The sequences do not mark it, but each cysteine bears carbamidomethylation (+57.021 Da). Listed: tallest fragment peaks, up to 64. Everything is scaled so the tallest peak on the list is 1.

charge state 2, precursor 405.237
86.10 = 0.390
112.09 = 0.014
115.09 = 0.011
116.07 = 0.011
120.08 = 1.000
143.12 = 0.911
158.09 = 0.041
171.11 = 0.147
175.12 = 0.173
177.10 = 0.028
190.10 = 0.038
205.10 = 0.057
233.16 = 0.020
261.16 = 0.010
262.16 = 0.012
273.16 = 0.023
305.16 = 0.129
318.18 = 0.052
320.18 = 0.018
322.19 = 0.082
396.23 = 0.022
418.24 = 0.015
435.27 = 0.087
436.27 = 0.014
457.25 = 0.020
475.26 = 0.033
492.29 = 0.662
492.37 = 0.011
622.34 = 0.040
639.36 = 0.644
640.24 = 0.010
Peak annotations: y1 = 175.12 | y2 = 322.19 | y3 = 435.27 | y4 = 492.29 | y5 = 639.36 | y5^2 = 320.18 | b2 = 171.11 | b3 = 318.18 | y1-17 = 158.09 | y2-17 = 305.16 | y3-17 = 418.24 | y4-17 = 475.26 | y5-17 = 622.34 | a2 = 143.12 | parent-18^2 = 396.23 | internal FG-28 = 177.10 | internal FG = 205.10 | internal LF-28 = 233.16 | internal LF = 261.16 | Imm-L/I = 86.10 | Imm-R-17 = 112.09 | Imm-F = 120.08
Leading candidate: GLFGLFR
Estimated confidence: confident
Monoisotopic mass: 808.4596 Da
Share of listed intensity explained: 97%
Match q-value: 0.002
From protein: Phosphogluconate dehydratase (edd, Q1LPJ5)
Position in protein: 590-596
Observed mass: 808.459 Da
Order taken from the database: G1-L2

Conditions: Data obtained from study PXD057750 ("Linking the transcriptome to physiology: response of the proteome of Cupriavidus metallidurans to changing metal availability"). The sample was sourced from Cupriavidus metallidurans CH34. The digest was prepared with trypsin. Instrument: Orbitrap Exploris 480, HCD.